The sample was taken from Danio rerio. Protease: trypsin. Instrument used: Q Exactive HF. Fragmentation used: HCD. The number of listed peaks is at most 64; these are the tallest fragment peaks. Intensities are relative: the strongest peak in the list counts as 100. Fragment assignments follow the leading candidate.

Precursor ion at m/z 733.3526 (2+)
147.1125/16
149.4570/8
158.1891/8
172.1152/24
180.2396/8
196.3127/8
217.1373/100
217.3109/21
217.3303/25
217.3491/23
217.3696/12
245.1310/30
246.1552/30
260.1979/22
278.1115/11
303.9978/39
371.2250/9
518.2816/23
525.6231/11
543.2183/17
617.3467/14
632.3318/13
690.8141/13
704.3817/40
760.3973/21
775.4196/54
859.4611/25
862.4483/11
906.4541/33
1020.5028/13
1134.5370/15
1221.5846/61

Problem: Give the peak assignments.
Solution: 217.1373 is a2 | 1221.5846 is y11 | 775.4196 is y7 | 704.3817 is y6 | 906.4541 is y8 | 245.1310 is b2 | 518.2816 is y4 | 260.1979 is y2 | 543.2183 is b5-17 | 147.1125 is y1 | 1134.5370 is y10 | 617.3467 is y5 | 1020.5028 is y9 | 371.2250 is y3-18

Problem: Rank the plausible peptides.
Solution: MLSNNMASVEELK
Confidence: very high, 99%
Not ruled out: none found

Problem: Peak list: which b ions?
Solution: b2.

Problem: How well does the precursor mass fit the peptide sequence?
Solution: From the calculated m/z, 733.3549, an error of -3.1 ppm follows.